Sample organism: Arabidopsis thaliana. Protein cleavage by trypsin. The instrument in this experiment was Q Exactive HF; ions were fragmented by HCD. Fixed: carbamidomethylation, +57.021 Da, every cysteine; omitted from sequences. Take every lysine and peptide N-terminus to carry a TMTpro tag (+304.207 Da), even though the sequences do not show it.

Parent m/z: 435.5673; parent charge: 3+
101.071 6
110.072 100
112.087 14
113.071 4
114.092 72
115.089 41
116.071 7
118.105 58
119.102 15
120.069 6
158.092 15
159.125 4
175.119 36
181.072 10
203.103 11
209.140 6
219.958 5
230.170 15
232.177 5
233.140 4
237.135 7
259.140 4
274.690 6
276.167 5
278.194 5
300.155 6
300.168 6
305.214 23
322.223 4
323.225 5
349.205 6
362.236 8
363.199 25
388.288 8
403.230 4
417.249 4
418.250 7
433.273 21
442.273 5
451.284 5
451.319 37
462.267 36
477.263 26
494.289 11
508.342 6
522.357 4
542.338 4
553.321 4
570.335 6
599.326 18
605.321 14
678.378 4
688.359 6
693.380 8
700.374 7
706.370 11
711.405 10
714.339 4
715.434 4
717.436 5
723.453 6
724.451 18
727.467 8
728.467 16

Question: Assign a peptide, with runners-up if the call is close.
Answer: GDQTHVSTR
Reliability: 99%
Not ruled out: none in contention

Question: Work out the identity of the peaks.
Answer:
imm Q	101.071
imm H	110.072
imm R-NH3	112.087
y(1)-NH3	158.092
y(1)	175.119
y(2)-NH3	259.140
y(2)	276.167
y(5)^2	300.168
cleaved tag	305.214
b(1)	362.236
y(3)	363.199
y(4)	462.267
b(2)	477.263
y(5)	599.326
b(3)	605.321
a(4)	678.378
b(4)-H2O	688.359
y(6)	700.374
b(4)	706.370

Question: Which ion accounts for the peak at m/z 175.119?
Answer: The signal at m/z 175.119 is annotated y(1): the last residue (R), charge 1+.

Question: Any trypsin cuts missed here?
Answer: No missed cleavages.

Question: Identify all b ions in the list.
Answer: b1, b2, b3 and b4.